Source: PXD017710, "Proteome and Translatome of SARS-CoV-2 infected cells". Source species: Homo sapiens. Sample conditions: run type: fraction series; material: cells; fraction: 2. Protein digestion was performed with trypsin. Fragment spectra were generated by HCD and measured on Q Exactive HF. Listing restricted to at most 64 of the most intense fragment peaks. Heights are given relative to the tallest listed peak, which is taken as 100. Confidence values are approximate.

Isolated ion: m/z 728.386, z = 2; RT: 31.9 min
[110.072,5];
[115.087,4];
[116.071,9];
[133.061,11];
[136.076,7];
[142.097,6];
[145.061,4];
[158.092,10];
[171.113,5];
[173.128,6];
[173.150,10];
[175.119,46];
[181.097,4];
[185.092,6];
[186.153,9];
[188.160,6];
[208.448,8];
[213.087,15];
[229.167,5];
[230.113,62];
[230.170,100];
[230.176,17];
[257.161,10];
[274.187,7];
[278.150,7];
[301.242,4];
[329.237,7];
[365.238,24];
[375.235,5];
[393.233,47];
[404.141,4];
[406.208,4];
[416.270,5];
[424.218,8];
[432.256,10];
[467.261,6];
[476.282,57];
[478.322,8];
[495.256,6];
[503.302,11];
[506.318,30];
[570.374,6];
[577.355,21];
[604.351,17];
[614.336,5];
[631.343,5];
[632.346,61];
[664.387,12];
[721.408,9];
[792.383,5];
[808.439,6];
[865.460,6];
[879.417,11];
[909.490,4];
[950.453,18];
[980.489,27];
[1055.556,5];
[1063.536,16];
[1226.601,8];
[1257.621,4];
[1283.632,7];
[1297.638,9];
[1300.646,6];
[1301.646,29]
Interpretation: [+229.1629]-YLASGSGDTTVR (firm, 99%)
Modified residues: a TMT 6/10/11-plex tag on the N-terminus
Chemical formula: C59[13C]4H103N16[15N]O22
Bonds covered: 11 of 11
Protein's organism: Homo sapiens
Neutral mass: 1454.757 Da
Residues whose order the peaks leave open: none
Assigned peaks:
175.12,y1 +R
274.19,y2 +V
375.24,y3 +T
476.28,y4 +T
792.38,y8
879.42,y9 +S
950.45,y10 +A
1063.54,y11 +L
393.23,b1 +[+229.1629]-Y
506.32,b2 +L
577.36,b3 +A
664.39,b4 +S
721.41,b5 +G
808.44,b6 +S
865.46,b7 +G
980.49,b8 +D
158.09,y1-NH3
257.16,y2-NH3
365.24,a1
478.32,a2
145.06,internal SG
136.08,imm Y
230.17,cleaved tag